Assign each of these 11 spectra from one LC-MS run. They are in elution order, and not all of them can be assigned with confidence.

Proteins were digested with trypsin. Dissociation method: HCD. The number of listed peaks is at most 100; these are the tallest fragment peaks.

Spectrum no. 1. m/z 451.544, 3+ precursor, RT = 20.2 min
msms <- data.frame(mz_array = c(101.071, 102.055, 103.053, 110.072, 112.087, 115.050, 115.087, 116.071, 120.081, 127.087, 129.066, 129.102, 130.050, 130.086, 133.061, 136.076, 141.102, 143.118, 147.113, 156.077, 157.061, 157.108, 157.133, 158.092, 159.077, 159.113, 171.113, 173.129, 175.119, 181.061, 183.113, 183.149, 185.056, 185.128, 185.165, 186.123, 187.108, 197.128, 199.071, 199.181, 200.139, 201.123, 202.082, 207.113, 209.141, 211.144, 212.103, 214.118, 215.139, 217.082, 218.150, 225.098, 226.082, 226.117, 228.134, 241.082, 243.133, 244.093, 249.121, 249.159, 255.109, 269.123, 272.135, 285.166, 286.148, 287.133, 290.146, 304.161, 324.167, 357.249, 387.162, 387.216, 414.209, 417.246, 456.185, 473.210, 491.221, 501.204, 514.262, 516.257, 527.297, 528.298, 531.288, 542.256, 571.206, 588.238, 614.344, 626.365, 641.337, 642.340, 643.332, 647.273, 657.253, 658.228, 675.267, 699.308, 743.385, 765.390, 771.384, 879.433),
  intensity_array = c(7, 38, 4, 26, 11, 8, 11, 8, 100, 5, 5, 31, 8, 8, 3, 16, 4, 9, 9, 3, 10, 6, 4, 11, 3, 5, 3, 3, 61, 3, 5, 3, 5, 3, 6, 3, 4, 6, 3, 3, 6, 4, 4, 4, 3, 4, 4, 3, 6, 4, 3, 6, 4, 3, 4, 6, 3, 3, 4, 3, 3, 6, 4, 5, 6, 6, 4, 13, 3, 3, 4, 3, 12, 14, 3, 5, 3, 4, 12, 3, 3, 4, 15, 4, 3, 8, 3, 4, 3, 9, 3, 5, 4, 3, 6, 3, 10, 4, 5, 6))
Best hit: SNDR[Deamidated]NSFNLER
Assignment confidence: 45%
Other contenders: SNDRN[Deamidated]SFNLER (40%)
These differ only in where the modification sits.
Ion assignments, taking the likeliest candidate: 102.06 (Imm-E) | 112.09 (Imm-R-NH3) | 120.08 (Imm-F) | 157.11 (y1-H2O+) | 158.09 (y1-NH3+) | 175.12 (y1+) | 185.06 (b2-NH3+) | 202.08 (b2+) | 286.15 (y2-H2O+) | 287.13 (y2-NH3+) | 304.16 (y2+) | 387.16 (internal NDR[Deamidated]) | 417.25 (y3+) | 456.19 (b4-H2O+) | 501.20 (internal NDR[Deamidated]N) | 514.26 (y4-NH3+) | 531.29 (y4+) | 571.21 (b5-NH3+) | 588.24 (b5+) | 647.27 (a6+) | 657.25 (b6-H2O+) | 675.27 (b6+) | 765.39 (y6+) | 879.43 (y7+)

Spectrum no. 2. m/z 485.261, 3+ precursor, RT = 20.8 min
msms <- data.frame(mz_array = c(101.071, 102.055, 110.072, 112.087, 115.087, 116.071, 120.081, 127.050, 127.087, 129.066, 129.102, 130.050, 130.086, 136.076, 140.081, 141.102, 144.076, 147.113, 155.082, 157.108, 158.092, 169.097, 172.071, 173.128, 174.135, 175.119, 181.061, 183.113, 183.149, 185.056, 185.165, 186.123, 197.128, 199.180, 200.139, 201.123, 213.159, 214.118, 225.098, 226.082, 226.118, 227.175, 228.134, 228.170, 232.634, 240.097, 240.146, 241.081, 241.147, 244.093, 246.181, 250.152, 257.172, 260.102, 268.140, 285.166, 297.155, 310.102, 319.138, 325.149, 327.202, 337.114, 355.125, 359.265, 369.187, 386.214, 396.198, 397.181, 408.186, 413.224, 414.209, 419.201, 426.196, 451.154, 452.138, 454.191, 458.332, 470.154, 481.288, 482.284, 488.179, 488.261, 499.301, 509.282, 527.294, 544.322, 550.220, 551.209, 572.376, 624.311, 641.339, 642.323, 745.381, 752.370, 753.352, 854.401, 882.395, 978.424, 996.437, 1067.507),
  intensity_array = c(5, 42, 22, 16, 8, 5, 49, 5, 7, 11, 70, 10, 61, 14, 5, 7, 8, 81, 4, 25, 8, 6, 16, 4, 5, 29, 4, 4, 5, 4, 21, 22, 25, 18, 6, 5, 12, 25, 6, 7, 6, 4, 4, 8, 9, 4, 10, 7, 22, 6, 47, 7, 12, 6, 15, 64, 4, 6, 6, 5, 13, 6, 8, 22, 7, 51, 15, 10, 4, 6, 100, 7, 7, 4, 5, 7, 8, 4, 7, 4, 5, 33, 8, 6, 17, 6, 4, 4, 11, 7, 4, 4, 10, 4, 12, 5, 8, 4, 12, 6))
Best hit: RQEIN[Ammonia-loss]EENVIVK
Assignment confidence: 60%
Other contenders: n/a
Ion assignments: 101.07 (Imm-Q) | 102.06 (Imm-E) | 112.09 (Imm-R-NH3) | 129.10 (y1-H2O+) | 130.09 (y1-NH3+) | 147.11 (y1+) | 185.17 (internal VI-CO) | 186.12 (internal NV-CO) | 213.16 (internal VI) | 214.12 (internal NV) | 226.08 (internal EN-H2O) | 228.17 (y2-H2O+) | 244.09 (internal EN) | 246.18 (y2+) | 257.17 (a2+) | 268.14 (b2-NH3+) | 285.17 (b2+) | 327.20 (internal NVI) | 359.27 (y3+) | 386.21 (a3+) | 396.20 (b3-H2O+) | 397.18 (b3-NH3+) | 414.21 (b3+) | 458.33 (y4+) | 470.15 (internal N[Ammonia-loss]EEN) | 499.30 (a4+) | 509.28 (b4-H2O+) | 527.29 (b4+) | 572.38 (y5+) | 624.31 (b5+) | 753.35 (b6+) | 854.40 (a7+) | 882.40 (b7+) | 978.42 (b8-H2O+) | 996.44 (b8+)

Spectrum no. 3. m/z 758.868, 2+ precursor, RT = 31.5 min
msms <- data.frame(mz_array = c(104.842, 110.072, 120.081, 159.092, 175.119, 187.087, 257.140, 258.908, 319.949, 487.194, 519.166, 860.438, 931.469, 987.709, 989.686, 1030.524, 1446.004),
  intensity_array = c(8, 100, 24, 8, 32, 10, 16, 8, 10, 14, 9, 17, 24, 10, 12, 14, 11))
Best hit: SDFHVAAQNSWVR
Assignment confidence: 90%
Other contenders: n/a
Ion assignments: 110.07 (Imm-H) | 120.08 (Imm-F) | 159.09 (Imm-W) | 175.12 (y1+) | 487.19 (b4+) | 860.44 (y7+) | 931.47 (y8+)

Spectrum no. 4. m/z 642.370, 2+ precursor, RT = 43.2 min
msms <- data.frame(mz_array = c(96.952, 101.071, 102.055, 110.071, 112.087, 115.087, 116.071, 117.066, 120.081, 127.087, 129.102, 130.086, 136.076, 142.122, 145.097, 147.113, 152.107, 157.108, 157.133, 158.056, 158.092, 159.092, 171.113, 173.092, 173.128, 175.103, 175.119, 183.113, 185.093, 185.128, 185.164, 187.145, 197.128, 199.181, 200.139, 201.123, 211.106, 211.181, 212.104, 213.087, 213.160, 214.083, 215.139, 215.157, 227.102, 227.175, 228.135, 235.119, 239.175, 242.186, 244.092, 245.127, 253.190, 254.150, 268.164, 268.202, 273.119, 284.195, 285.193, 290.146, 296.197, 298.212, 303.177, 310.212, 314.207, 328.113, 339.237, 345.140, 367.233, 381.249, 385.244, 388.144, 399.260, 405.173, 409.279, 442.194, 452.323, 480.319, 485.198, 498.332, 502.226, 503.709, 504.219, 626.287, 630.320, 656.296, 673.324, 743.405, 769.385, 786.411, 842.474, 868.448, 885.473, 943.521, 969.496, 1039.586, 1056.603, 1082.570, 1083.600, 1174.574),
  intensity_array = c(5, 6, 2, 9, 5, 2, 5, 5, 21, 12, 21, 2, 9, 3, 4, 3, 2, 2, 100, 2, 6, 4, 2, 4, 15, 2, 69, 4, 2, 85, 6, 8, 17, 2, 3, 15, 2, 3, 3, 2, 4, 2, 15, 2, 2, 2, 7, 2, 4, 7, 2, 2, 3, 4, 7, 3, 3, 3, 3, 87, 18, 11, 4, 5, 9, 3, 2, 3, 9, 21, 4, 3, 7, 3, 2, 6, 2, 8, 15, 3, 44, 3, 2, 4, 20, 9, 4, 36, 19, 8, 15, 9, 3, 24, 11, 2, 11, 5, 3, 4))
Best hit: AILTVLK[Carbamyl]PDDR
Assignment confidence: 90%
Other contenders: n/a
Ion assignments: 112.09 (Imm-R-NH3) | 157.11 (y1-H2O+) | 157.13 (a2+) | 158.09 (y1-NH3+) | 173.13 (internal TV-CO) | 175.12 (y1+) | 183.11 (internal TV-H2O) | 185.09 (internal PD-CO) | 185.13 (b2+) | 185.16 (internal VL-CO) | 187.15 (internal LT-CO) | 197.13 (internal LT-H2O) | 199.18 (internal IL-CO) | 201.12 (internal TV) | 213.09 (internal PD) | 213.16 (internal VL) | 215.14 (internal LT) | 227.18 (internal IL) | 273.12 (y2-NH3+) | 285.19 (internal LK[Carbamyl]) | 290.15 (y2+) | 296.20 (internal LTV-H2O) | 298.21 (b3+) | 314.21 (internal LTV) | 328.11 (internal PDD) | 381.25 (b4-H2O+) | 388.14 (y3-NH3+) | 399.26 (b4+) | 405.17 (y3+) | 480.32 (b5-H2O+) | 485.20 (y4-NH3+) | 498.33 (b5+) | 502.23 (y4+) | 656.30 (y5-NH3+) | 673.32 (y5+) | 769.39 (y6-NH3+) | 786.41 (y6+) | 868.45 (y7-NH3+) | 885.47 (y7+) | 969.50 (y8-NH3+)

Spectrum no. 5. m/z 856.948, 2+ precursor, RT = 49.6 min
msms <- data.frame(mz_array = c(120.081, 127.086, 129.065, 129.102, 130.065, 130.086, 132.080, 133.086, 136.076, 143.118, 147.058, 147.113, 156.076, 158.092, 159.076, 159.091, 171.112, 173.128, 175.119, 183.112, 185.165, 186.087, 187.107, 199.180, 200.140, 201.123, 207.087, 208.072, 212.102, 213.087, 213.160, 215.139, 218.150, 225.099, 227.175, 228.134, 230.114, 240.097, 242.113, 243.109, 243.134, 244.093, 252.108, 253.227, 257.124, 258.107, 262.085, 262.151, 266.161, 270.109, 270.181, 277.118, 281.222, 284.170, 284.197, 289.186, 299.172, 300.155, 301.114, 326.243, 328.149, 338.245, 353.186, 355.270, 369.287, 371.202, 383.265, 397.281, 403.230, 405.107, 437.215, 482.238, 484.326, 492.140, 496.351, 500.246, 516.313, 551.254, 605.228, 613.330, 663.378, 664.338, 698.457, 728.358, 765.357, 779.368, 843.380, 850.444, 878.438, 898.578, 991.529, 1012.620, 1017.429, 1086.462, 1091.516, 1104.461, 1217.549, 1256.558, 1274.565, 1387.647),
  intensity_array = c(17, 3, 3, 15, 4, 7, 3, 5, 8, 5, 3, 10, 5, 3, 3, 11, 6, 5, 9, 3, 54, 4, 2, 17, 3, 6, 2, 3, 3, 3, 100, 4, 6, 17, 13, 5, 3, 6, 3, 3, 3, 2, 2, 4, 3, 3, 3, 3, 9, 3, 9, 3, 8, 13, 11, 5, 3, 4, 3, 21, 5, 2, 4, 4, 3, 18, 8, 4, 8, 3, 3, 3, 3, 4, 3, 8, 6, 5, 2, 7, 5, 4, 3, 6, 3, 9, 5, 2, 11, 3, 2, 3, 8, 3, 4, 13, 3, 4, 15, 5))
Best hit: VLLLGLSC[Propionamide]DDLESHK
Assignment confidence: 90%
Other contenders: n/a
Ion assignments: 129.10 (y1-H2O+) | 130.09 (y1-NH3+) | 143.12 (internal LG-CO) | 147.11 (y1+) | 171.11 (internal LG) | 173.13 (internal LS-CO) | 183.11 (internal LS-H2O) | 185.17 (a2+) | 199.18 (internal LL-CO) | 201.12 (internal LS) | 207.09 (internal SH-H2O) | 213.16 (b2+) | 215.14 (internal LE-CO) | 225.10 (internal SH) | 227.18 (internal LL) | 243.13 (internal LE) | 262.09 (internal SC[Propionamide]) | 266.16 (y2-H2O+) | 284.17 (y2+) | 284.20 (internal LLG) | 326.24 (b3+) | 371.20 (y3+) | 397.28 (internal LLLG) | 405.11 (internal C[Propionamide]DD) | 482.24 (y4-H2O+) | 492.14 (internal SC[Propionamide]DD) | 496.35 (b5+) | 500.25 (y4+) | 613.33 (y5+) | 728.36 (y6+) | 843.38 (y7+) | 1017.43 (y8+) | 1104.46 (y9+) | 1217.55 (y10+) | 1256.56 (y11-H2O+) | 1274.57 (y11+) | 1387.65 (y12+)

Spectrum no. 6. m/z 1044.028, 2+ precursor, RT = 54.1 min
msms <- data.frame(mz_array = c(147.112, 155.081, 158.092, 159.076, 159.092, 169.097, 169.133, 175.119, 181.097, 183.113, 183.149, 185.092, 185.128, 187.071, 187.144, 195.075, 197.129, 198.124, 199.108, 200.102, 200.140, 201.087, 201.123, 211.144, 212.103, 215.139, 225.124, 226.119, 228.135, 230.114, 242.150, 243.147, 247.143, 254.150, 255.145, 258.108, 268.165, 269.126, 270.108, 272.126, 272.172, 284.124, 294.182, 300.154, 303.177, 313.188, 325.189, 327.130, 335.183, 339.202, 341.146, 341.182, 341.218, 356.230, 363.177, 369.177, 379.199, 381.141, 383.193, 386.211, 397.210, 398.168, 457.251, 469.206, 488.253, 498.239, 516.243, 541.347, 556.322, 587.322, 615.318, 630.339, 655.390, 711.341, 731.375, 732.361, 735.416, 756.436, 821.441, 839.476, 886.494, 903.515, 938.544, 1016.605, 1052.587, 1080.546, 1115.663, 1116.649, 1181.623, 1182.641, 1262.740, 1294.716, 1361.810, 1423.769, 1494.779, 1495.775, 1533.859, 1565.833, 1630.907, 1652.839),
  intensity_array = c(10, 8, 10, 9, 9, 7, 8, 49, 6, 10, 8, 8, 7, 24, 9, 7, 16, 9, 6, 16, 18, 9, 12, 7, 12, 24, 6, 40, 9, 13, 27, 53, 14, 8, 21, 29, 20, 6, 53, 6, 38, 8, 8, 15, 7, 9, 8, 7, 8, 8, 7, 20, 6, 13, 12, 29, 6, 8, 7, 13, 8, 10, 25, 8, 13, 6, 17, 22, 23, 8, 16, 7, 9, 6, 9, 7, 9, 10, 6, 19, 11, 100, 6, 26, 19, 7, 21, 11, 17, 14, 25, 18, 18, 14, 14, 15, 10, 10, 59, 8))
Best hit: AGELSAAELDNLM[Oxidation]TVVANPR
Assignment confidence: 75%
Other contenders: n/a
Ion assignments: 158.09 (y1-NH3+) | 175.12 (y1+) | 230.11 (a3+) | 255.15 (y2-NH3+) | 258.11 (b3+) | 272.17 (y2+) | 386.21 (y3+) | 457.25 (y4+) | 556.32 (y5+) | 655.39 (y6+) | 756.44 (y7+) | 839.48 (y8-CH4SO+) | 1181.62 (y11-CH4SO+) | 1294.72 (y12-CH4SO+) | 1565.83 (y15-CH4SO+)

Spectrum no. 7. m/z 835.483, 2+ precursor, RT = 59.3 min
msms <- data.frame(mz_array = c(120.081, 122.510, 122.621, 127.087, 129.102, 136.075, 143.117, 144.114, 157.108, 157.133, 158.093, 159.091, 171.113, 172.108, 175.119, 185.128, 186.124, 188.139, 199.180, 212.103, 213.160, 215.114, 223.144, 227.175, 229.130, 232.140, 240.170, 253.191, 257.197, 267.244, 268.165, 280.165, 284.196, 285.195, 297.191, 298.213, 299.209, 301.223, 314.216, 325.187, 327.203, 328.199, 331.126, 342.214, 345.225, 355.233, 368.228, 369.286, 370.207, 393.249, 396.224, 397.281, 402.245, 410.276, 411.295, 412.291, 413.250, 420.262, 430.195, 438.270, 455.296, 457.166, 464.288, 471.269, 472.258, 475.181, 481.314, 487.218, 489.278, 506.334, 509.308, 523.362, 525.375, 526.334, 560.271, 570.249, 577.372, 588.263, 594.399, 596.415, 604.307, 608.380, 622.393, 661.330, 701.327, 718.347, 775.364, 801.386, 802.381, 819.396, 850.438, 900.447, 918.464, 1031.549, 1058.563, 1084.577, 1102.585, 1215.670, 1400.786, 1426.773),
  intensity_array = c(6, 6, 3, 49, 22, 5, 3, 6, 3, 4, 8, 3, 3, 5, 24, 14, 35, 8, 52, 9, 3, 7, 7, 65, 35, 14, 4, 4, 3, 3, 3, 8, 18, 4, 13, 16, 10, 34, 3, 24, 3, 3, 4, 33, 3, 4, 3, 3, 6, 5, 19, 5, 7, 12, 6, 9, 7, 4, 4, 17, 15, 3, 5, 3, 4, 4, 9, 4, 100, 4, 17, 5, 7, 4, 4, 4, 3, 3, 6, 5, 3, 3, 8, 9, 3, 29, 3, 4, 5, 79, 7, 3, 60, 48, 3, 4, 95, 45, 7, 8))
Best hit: LLGK[Carbamyl]IALVTGGDSGIGR
Assignment confidence: 90%
Other contenders: n/a
Ion assignments: 143.12 (internal LG-CO) | 157.11 (y1-H2O+) | 157.13 (internal IA-CO) | 158.09 (y1-NH3+) | 171.11 (internal LG) | 175.12 (y1+) | 185.13 (internal IA) | 199.18 (a2+) | 213.16 (internal LV) | 215.11 (y2-NH3+) | 227.18 (b2+) | 229.13 (internal GK[Carbamyl]) | 232.14 (y2+) | 284.20 (b3+) | 298.21 (internal IAL) | 328.20 (y3-NH3+) | 331.13 (internal TGGD) | 342.21 (internal LGK[Carbamyl]) | 345.23 (y3+) | 397.28 (internal IALV) | 402.25 (y4+) | 413.25 (internal GK[Carbamyl]IA) | 438.27 (b4-NH3+) | 455.30 (b4+) | 471.27 (y5-H2O+) | 489.28 (y5+) | 604.31 (y6+) | 622.39 (b6-NH3+) | 661.33 (y7+) | 701.33 (y8-NH3+) | 718.35 (y8+) | 801.39 (y9-H2O+) | 819.40 (y9+) | 900.45 (y10-H2O+) | 918.46 (y10+) | 1031.55 (y11+) | 1084.58 (y12-H2O+) | 1102.59 (y12+) | 1215.67 (y13+) | 1426.77 (y15-NH3+)

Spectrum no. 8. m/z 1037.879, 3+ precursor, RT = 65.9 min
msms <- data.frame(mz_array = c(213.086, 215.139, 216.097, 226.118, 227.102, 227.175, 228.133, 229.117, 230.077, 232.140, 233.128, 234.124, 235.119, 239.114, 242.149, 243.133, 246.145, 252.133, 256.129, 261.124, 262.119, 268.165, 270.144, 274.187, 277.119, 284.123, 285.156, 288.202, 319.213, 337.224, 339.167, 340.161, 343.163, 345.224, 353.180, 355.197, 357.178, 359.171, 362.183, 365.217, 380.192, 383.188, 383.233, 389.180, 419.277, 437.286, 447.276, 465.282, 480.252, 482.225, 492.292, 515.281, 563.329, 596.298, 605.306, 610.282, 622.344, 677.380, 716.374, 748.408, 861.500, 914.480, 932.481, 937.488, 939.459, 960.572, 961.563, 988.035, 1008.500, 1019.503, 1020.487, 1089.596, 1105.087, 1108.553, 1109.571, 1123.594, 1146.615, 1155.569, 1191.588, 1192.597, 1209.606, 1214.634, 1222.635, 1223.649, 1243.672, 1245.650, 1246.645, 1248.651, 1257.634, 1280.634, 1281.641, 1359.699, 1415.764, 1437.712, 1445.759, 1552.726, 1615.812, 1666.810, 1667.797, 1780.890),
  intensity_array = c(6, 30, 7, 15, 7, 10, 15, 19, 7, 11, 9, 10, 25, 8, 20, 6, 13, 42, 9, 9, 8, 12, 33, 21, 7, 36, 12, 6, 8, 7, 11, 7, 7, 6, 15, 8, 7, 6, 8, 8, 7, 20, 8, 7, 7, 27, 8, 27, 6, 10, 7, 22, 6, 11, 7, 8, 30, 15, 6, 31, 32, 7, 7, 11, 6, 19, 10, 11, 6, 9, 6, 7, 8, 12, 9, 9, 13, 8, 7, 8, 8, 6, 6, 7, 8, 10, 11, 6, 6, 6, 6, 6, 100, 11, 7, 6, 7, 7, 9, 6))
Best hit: TNDRAAVSHVNQVFRATPGEVLANAFGLR with an M+1 precursor
Assignment confidence: 85%
Other contenders: n/a
Ion assignments: 216.10 (b2+) | 242.15 (internal AAV) | 252.13 (internal ATP-H2O) | 256.13 (internal TPG) | 270.14 (internal ATP) | 284.12 (internal PGE) | 288.20 (y2+) | 345.22 (y3+) | 492.29 (y4+) | 563.33 (y5+) | 622.34 (y12++) | 677.38 (y6+) | 748.41 (y7+) | 861.50 (y8+) | 960.57 (y9+) | 1089.60 (y10+) | 1146.62 (y11+) | 1243.67 (y12+) | 1415.76 (y14+)

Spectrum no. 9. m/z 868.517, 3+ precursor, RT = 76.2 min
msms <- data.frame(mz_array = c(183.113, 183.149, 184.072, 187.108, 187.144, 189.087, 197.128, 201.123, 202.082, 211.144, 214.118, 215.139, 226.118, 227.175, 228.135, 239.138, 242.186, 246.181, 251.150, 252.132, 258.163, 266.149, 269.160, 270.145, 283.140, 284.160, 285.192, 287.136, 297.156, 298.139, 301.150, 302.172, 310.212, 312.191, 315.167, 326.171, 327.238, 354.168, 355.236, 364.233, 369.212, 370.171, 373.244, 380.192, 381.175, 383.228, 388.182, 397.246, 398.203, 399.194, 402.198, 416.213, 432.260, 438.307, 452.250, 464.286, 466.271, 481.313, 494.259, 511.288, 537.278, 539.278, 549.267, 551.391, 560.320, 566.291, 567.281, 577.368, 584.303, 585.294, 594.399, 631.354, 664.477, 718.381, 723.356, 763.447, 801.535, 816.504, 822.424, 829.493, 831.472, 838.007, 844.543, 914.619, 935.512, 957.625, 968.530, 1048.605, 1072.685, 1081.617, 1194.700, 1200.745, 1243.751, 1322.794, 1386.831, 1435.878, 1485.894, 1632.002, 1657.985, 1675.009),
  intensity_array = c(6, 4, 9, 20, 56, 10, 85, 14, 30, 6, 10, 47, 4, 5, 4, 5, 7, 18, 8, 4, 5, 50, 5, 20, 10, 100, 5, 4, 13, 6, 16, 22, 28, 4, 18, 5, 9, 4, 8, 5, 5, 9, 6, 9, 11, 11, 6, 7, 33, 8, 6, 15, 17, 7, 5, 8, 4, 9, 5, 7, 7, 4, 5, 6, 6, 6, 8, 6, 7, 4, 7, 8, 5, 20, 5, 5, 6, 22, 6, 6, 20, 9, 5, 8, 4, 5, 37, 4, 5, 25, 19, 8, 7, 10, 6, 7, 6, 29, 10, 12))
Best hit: no peptide assigned

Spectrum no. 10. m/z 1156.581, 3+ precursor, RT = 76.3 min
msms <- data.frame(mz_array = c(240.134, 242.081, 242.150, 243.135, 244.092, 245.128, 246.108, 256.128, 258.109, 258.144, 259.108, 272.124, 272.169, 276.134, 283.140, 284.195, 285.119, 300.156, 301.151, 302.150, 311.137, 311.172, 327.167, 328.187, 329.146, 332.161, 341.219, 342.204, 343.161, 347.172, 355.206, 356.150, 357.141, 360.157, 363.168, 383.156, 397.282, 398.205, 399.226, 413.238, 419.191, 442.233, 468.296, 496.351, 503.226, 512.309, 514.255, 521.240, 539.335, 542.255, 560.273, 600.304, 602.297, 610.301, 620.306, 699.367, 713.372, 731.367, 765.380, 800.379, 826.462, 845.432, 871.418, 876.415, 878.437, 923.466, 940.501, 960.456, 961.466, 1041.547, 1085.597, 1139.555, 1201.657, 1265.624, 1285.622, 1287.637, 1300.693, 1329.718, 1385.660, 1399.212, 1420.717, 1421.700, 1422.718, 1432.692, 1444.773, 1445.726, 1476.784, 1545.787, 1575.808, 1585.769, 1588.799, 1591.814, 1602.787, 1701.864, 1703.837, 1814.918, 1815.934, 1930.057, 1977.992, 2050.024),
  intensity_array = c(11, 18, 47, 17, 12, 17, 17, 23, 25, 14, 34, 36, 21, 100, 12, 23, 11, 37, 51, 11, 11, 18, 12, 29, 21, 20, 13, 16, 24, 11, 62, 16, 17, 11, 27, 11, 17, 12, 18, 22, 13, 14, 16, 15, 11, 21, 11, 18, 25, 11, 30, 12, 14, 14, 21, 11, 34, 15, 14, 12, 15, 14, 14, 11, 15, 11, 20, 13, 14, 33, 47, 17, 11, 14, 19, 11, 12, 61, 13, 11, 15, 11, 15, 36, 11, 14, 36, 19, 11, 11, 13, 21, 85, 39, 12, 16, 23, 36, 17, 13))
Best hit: FQSSAVSALQEAAEAYLVGLFEDTNLC[Propionamide]AIHAK
Assignment confidence: 45%
Other contenders: FQSSAVSALQEAAEAYLVGLFEDTNIC[Propionamide]AIHAK (45%)
The I/L forms fit the peaks equally well.
Ion assignments, taking the likeliest candidate: 240.13 (internal SAV-H2O) | 246.11 (internal SSA) | 258.14 (internal SAV) | 259.11 (b2-NH3+) | 272.12 (internal EAA) | 276.13 (b2+) | 311.14 (internal QEA-H2O) | 329.15 (internal QEA) | 343.16 (internal AAEA) | 355.21 (y3+) | 363.17 (b3+) | 442.23 (internal ALQE) | 468.30 (y4+) | 503.23 (b5-H2O+) | 521.24 (b5+) | 539.34 (y5+) | 602.30 (b6-H2O+) | 620.31 (b6+) | 713.37 (y6+) | 826.46 (y7+) | 923.47 (y8-NH3+) | 940.50 (y8+) | 1041.55 (y9+) | 1139.56 (y10-NH3+) | 1285.62 (y11+) | 1432.69 (y12+) | 1545.79 (y13+) | 1585.77 (y14-NH3+) | 1602.79 (y14+) | 1701.86 (y15+) | 1814.92 (y16+) | 1815.93 (y16+ isotope) | 1977.99 (y17+)

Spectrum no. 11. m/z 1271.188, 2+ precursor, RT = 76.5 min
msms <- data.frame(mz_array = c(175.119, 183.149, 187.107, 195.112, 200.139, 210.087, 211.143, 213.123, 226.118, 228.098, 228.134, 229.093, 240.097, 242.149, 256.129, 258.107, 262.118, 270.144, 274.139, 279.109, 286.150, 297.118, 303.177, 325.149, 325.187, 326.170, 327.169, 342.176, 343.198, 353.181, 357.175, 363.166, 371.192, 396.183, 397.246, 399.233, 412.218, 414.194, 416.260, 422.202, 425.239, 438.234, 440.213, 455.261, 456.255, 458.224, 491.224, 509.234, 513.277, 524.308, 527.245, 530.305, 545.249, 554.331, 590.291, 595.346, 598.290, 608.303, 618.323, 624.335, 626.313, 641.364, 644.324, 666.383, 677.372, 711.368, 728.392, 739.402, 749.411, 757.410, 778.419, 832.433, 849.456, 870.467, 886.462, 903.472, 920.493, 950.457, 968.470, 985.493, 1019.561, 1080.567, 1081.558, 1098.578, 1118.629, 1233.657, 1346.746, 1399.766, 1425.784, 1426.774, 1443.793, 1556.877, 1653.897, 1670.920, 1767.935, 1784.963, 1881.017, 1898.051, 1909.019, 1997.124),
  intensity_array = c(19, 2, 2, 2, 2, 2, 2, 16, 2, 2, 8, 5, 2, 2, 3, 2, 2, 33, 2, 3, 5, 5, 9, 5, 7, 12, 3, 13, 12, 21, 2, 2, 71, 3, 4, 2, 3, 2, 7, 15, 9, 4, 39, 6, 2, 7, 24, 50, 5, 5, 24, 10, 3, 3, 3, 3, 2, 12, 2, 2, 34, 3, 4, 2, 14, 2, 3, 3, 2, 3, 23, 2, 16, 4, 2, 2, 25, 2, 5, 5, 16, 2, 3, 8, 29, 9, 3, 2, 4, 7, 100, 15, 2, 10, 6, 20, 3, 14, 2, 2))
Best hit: [Formyl]-LAGTSSVINNLPLDVVAATFNLQR
Assignment confidence: 85%
Other contenders: n/a
Ion assignments: 175.12 (y1+) | 183.15 (internal LP-CO) | 187.11 (internal SV) | 195.11 (b2-H2O+) | 200.14 (internal IN-CO) | 211.14 (internal LP) | 213.12 (b2+) | 228.13 (internal IN) | 229.09 (internal NN) | 242.15 (a3+) | 256.13 (internal SSV-H2O) | 262.12 (internal FN) | 270.14 (b3+) | 274.14 (internal SSV) | 286.15 (y2-NH3+) | 303.18 (y2+) | 325.19 (internal NLP) | 326.17 (internal PLD) | 342.18 (internal INN) | 343.20 (a4+) | 353.18 (b4-H2O+) | 363.17 (internal TFN) | 371.19 (b4+) | 399.23 (y3-NH3+) | 416.26 (y3+) | 425.24 (internal PLDV) | 440.21 (b5-H2O+) | 455.26 (internal INNL) | 458.22 (b5+) | 513.28 (y4-NH3+) | 524.31 (internal PLDVV) | 527.25 (b6-H2O+) | 530.31 (y4+) | 595.35 (internal PLDVVA) | 626.31 (b7-H2O+) | 644.32 (b7+) | 677.37 (y5+) | 739.40 (b8-H2O+) | 757.41 (b8+) | 778.42 (y6+) | 832.43 (y7-NH3+) | 849.46 (y7+) | 903.47 (y8-NH3+) | 920.49 (y8+) | 968.47 (b10-NH3+) | 985.49 (b10+) | 1019.56 (y9+) | 1080.57 (b11-H2O+) | 1081.56 (b11-NH3+) | 1098.58 (b11+) | 1118.63 (y10+) | 1233.66 (y11+) | 1346.75 (y12+) | 1425.78 (y13-H2O+) | 1426.77 (y13-NH3+) | 1443.79 (y13+) | 1556.88 (y14+) | 1653.90 (y15-NH3+) | 1670.92 (y15+) | 1767.94 (y16-NH3+) | 1784.96 (y16+) | 1881.02 (y17-NH3+) | 1898.05 (y17+) | 1997.12 (y18+)